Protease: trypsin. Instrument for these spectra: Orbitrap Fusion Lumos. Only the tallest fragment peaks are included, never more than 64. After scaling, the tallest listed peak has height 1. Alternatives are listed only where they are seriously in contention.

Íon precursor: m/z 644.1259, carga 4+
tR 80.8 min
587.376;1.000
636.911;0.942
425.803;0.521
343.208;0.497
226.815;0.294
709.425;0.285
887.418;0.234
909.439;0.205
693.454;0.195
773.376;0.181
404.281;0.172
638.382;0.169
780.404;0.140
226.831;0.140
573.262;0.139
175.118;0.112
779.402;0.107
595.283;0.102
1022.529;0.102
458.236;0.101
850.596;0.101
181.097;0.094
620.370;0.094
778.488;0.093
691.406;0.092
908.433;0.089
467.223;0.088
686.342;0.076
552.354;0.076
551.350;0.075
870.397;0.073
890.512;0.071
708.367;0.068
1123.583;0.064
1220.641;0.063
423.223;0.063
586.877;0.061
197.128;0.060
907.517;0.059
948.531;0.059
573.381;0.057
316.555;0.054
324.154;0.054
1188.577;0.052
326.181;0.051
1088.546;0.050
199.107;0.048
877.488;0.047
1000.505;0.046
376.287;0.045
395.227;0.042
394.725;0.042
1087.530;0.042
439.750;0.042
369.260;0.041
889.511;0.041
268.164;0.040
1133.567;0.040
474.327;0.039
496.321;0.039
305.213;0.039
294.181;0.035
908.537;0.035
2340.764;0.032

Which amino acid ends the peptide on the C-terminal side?
Arginine (R).

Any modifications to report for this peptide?
Yes. On the peptide: a TMTpro tag on the N-terminus and a TMTpro tag on K1.

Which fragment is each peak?
175.118 y1; 305.213 intact tag; 324.154 internal PPE; 326.181 y3-NH3; 343.208 y3; 369.260 b1^2; 423.223 internal PPEV; 425.803 b2^2; 458.236 y4; 474.327 b3^2; 573.262 y5; 587.376 b5^2; 636.911 b6^2; 686.342 y6; 693.454 b7^2; 773.376 y7; 778.488 b9-H2O^2; 850.596 b2; 870.397 y8-NH3; 887.418 y8; 1000.505 y9; 1087.530 y10; 1188.577 y11

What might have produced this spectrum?
#1 (+304.21)-K(+304.21)IPPEVLTSLNSIDDPAR (prob. 99%)
Probable co-eluting peptide: (+304.21)-VFSAPTLEAIQYER (3+, m/z 643.35): 467.223 y3; 551.350 b2; 595.283 y4; 638.382 b3; 708.367 y5; 779.402 y6; 907.517 b6